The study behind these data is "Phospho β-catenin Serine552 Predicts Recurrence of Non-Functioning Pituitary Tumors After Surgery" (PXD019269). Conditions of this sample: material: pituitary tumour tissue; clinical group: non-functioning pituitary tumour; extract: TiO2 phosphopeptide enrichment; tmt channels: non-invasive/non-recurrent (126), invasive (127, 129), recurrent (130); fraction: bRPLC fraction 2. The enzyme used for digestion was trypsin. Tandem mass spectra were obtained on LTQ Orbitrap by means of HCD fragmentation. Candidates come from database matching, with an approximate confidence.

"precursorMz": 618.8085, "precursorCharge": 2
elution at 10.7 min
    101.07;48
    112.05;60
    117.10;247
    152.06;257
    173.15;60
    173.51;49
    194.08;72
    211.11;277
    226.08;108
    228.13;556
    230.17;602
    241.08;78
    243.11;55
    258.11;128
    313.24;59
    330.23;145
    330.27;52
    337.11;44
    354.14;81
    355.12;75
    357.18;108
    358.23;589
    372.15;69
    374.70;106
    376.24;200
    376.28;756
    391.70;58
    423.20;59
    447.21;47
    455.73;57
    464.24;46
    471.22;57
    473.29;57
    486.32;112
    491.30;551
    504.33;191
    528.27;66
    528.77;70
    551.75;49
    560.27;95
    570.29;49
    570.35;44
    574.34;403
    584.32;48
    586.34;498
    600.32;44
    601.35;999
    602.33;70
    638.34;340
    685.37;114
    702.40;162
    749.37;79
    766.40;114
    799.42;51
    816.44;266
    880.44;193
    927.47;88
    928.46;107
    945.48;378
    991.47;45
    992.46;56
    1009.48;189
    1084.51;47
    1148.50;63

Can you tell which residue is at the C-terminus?
The residue is lysine (K).

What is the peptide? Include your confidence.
{"VQENQM(ox)DK(tmt)": "99%"}

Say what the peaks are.
- 101.07: immonium Q
- 211.11: b2-NH3
- 228.13: b2
- 230.17: intact tag
- 354.14: internal-QEN-H2O
- 357.18: b3
- 372.15: internal-QEN
- 374.70: y4-H2O(2+)
- 376.28: y1
- 471.22: b4
- 473.29: y2-H2O
- 491.30: y2
- 560.27: y7-H2O(2+)
- 574.34: y3-CH4SO
- 638.34: y3
- 702.40: y4-CH4SO
- 749.37: y4-NH3
- 766.40: y4
- 816.44: y5-CH4SO
- 880.44: y5
- 945.48: y6-CH4SO
- 991.47: y6-H2O
- 992.46: y6-NH3
- 1009.48: y6

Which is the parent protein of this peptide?
Secretogranin-1 (CHGB, P05060), residues 448 to 455.

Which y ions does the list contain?
y1, y2, y3, y4, y5 and y6.